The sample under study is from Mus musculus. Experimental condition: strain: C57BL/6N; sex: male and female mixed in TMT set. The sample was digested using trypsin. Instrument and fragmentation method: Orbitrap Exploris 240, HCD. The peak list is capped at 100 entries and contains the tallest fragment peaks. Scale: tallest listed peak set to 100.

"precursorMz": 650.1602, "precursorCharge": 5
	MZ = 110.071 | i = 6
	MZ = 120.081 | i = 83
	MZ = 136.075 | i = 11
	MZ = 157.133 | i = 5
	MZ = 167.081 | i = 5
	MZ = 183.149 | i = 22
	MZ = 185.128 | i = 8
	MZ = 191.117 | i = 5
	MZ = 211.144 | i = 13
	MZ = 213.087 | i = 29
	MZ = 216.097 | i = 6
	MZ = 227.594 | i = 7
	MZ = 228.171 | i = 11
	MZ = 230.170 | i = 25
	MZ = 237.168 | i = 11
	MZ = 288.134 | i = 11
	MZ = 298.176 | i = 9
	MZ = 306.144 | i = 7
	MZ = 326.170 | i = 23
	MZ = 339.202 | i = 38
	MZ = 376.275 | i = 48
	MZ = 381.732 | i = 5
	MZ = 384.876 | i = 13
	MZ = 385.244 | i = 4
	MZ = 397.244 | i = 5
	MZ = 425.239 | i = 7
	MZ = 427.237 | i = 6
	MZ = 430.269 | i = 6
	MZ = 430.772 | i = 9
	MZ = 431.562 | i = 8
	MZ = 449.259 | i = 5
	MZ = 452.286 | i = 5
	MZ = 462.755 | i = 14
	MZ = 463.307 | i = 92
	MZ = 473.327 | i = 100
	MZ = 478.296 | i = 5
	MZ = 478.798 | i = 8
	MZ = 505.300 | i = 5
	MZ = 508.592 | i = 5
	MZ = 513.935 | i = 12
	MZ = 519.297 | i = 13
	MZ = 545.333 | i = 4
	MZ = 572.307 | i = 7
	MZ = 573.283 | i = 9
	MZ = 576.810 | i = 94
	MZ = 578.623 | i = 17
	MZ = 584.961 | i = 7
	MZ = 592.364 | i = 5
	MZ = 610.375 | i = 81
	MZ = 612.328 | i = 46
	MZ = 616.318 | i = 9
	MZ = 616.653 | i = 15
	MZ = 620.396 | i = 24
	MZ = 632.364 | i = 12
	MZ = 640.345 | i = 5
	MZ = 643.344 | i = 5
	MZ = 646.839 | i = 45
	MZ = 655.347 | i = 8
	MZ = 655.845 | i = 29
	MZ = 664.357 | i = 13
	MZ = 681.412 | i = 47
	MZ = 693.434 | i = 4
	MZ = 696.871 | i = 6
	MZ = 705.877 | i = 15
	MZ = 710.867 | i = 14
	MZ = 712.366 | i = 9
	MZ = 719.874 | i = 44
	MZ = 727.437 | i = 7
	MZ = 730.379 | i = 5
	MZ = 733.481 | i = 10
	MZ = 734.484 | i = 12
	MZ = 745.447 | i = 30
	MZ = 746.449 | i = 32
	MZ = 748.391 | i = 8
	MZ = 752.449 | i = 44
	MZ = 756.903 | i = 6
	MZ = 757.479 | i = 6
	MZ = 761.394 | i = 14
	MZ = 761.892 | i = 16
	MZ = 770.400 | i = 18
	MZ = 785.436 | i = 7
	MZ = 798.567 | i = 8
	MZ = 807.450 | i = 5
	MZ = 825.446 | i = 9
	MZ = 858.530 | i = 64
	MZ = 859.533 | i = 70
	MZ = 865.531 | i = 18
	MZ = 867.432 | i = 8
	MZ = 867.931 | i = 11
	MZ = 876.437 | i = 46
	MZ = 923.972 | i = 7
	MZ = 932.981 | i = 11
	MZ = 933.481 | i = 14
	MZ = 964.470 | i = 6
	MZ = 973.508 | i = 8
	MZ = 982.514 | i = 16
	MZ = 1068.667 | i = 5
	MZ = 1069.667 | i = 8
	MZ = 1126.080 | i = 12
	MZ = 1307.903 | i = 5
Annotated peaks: y1 +K(tmt) = 376.275, y2 +S = 463.307, y3 +F = 610.375, y4 +A = 681.412, y5 +A = 752.449, y6 +L = 865.531, b4 = 693.434, b5(2+) +C(cam) = 427.237, b6(2+) +A = 462.755, b7(2+) +I = 519.297, b8(2+) +D = 576.810, b8(3+) = 384.876, b9(2+) +A = 612.328, b10(2+) +S = 655.845, b11(2+) +Q = 719.874, b12(2+) +T = 770.400, b12(3+) = 513.935, b14(2+) +PD = 876.437, b15(2+) +I = 932.981, b16(2+) +V = 982.514, b16(3+) = 655.347, y3-H2O = 592.364, b10-H2O(2+) = 646.839, b11-H2O(2+) = 710.867, b12-H2O(2+) = 761.394, b14-H2O(2+) = 867.432, b14-NH3(2+) = 867.931, b15-H2O(2+) = 923.972, b16-H2O(2+) = 973.508, b19-H2O(2+) = 1126.080, int. AI-CO = 157.133, int. AI = 185.128, int. PD = 213.087, int. SQ = 216.097, int. FAS-H2O = 288.134, int. FAS = 306.144, int. PDI = 326.170, int. ASIL = 385.244, int. PDIV = 425.239, int. PDIVF = 572.307, int. PDIVFA = 643.344, imm H = 110.071, imm F = 120.081, whole tag = 230.170, b12-H2O(2+) isotope = 761.892, b15(2+) isotope = 933.481
Peptide call: (tmt)-RGIHC(cam)AIDASQTPDIVFASILAAFSK(tmt) (prob. 99%)
Elemental formula: C140[13C]8H238N36[15N]2O41S; Calculated mass: 3245.7636 Da; Precursor error: +0.3 ppm; Explained intensity: 59%; Backbone bonds with an ion: 18 of 25; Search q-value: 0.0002; From protein: Adenylate kinase 2, mitochondrial (Ak2, Q9WTP6); Protein's organism: Mus musculus; Precursor neutral mass: 3245.765 Da